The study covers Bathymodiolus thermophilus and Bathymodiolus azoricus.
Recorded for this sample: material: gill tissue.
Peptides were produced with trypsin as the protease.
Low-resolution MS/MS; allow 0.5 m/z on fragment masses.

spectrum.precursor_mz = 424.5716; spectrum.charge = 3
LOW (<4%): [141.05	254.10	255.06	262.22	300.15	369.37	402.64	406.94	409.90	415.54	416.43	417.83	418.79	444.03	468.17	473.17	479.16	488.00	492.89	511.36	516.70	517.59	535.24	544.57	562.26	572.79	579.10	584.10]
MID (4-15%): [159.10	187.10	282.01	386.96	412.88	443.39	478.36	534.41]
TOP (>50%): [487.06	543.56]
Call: DALSLDHFLLK 90%
Modified residues: none
Chemical formula: C59H94N14O17
Monoisotopic mass: 1270.6921 Da
Mass error: +0.7 ppm
Backbone bonds with an ion: 3 of 10
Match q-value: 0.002
Neutral mass: 1270.693 Da
Order not fixed by the main ion series: D1-A2, L5-K11
Fragment annotation: 159.10: a2 | 187.10: b2 | 300.15: b3 | 418.79: precursor-H2O 3+ | 443.39: y7 2+ | 487.06: y8 2+ | 534.41: y9-H2O 2+ | 543.56: y9 2+